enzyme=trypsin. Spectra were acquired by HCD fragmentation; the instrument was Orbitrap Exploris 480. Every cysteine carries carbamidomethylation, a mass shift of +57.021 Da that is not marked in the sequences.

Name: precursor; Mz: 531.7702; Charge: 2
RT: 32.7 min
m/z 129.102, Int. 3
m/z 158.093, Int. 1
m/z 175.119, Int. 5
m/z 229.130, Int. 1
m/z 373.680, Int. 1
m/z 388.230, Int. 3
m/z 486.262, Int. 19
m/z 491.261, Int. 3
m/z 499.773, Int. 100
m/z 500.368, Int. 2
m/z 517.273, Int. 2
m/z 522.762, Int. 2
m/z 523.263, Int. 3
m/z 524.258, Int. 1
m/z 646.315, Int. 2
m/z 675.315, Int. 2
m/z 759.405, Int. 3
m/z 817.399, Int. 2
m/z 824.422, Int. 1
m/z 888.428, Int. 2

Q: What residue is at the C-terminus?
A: R, that is, arginine.

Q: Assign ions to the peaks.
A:
499.773: p-CH4SO^2
175.119: y1
759.405: y7
388.230: y4
523.263: p-NH3^2
522.762: p-H2O^2
817.399: b7
517.273: y5
646.315: y6
888.428: b8
675.315: b5
158.093: y1-NH3
373.680: b6^2
229.130: y2-NH3

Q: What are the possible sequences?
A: M(ox)RIEEAAAR
Confidence: near certain
Next best: none

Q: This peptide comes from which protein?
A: methylmalonyl-CoA mutase (BT_2090, Q8A5Z6, Bacteroides thetaiotaomicron), residues 438 to 446; number of other genes with the same peptide: 8.